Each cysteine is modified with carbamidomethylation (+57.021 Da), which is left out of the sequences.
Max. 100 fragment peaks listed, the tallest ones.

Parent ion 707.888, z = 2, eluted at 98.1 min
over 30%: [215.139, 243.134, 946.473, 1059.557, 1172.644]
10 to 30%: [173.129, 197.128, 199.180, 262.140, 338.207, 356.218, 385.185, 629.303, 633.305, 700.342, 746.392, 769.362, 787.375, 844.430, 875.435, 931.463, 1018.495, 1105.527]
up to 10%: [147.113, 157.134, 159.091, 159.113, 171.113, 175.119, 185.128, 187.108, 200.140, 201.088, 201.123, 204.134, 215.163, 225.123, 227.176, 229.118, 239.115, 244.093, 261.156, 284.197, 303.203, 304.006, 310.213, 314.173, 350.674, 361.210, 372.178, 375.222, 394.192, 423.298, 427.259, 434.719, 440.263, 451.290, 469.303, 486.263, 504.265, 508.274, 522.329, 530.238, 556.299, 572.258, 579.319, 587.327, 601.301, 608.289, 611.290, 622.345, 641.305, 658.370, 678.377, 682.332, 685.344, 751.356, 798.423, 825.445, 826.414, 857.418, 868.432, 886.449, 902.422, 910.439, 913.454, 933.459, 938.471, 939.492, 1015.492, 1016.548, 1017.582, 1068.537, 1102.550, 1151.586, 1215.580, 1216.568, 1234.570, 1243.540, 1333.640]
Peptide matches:
* EILIAELEELDK - secure, 99%
Modifications: none
Molecular formula: C63H107N13O23
Calculated monoisotopic mass: 1413.7603 Da
Bond coverage: 10 of 11
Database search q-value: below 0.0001
Protein's organism: Bos taurus
Measured neutral mass: 1413.761 Da
Order taken from the database: E1-I2
Explained peaks: 946.473 [y8] | 215.139 [a2] | 243.134 [b2] | 1059.557 [y9] | 1172.644 [y10] | 356.218 [b3] | 875.435 [y7] | 746.392 [y6] | 199.180 [int. IL-CO] | 338.207 [b3-H2O] | 262.140 [y2] | 633.305 [y5] | 504.265 [y4] | 147.113 [y1] | 225.123 [b2-H2O] | 227.176 [int. IL] | 451.290 [b4-H2O] | 375.222 [y3] | 201.123 [int. LD-CO] | 314.173 [int. IAE] | 857.418 [y7-H2O] | 201.088 [int. AE] | 185.128 [int. IA] | 372.178 [int. ELE] | 229.118 [int. LD] | 469.303 [b4] | 157.134 [int. IA-CO] | 522.329 [b5-H2O]
Another precursor seems to contribute: HTFSGVASVESSSGEAFHVGK, charge 3, m/z 707.34; its peaks: 204.134 [y2] | 239.115 [b2] | 303.203 [y3] | 440.263 [y4] | 530.238 [b5] | 587.327 [y5] | 629.303 [b6] | 658.370 [y6] | 700.342 [b7] | 787.375 [b8] | 844.430 [y8] | 931.463 [y9] | 1018.495 [y10] | 1105.527 [y11] | 1234.570 [y12] | 1333.640 [y13]

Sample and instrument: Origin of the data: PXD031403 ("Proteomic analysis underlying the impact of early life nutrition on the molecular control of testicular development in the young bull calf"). The sample material stems from Bos taurus. Sample details: material: testes parenchyma. Peptides were produced with trypsin as the protease. Fragmentation was carried out by HCD, with Q Exactive as the instrument.